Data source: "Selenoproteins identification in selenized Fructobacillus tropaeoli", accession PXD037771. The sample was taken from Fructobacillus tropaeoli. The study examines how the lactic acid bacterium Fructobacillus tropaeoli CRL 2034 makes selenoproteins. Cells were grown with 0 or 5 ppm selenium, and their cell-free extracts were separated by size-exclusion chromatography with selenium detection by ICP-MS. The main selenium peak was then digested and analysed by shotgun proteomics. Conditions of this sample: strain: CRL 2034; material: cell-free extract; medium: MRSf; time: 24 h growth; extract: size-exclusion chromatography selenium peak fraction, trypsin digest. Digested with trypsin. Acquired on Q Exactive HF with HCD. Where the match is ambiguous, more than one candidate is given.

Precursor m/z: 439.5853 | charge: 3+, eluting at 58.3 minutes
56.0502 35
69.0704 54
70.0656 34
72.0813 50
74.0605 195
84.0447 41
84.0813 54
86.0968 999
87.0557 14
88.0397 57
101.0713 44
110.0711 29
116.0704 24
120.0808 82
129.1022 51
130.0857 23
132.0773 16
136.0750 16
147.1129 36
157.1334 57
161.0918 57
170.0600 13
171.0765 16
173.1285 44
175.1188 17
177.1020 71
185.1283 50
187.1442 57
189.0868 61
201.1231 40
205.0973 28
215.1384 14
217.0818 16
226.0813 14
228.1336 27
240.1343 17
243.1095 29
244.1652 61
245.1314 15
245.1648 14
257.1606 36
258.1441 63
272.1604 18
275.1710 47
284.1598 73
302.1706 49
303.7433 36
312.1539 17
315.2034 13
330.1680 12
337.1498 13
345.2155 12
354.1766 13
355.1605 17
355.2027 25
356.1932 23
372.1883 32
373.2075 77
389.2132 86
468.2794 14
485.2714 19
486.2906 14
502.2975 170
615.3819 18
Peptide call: TSIAIDTILNQK [0.99]
PTMs: none
Elemental formula: C57H101N15O20
Calculated monoisotopic mass: 1315.7347 Da
Error: -0.5 ppm
Source protein: ATP synthase subunit alpha (atpA, A0A3F3HG85)
Position in protein: 176-187
Taxon: Fructobacillus tropaeoli
Order not fixed by the main ion series: T1-S2, D6-T7
Peak assignments:
74.0605 → y1++
84.0447 → immonium Q-NH3
84.0813 → immonium K-NH3
86.0968 → immonium L/I
87.0557 → immonium N
88.0397 → immonium D
101.0713 → immonium Q
129.1022 → y1-H2O
130.0857 → y1-NH3
147.1129 → y1
157.1334 → int. IA-CO
161.0918 → a2
171.0765 → b2-H2O
173.1285 → int. SI-CO
185.1283 → int. IA
187.1442 → int. TI-CO
189.0868 → b2
201.1231 → int. SI
215.1384 → int. TI
217.0818 → int. DT
228.1336 → int. LN
243.1095 → int. NQ
257.1606 → y2-H2O
258.1441 → y2-NH3
272.1604 → int. SIA
275.1710 → y2
284.1598 → b3-H2O
302.1706 → b3
312.1539 → int. IDT-H2O
330.1680 → int. IDT
345.2155 → a4
356.1932 → int. LNQ
372.1883 → y3-NH3
373.2075 → b4
389.2132 → y3
468.2794 → b5-H2O
485.2714 → y4-NH3
486.2906 → b5
502.2975 → y4
615.3819 → y5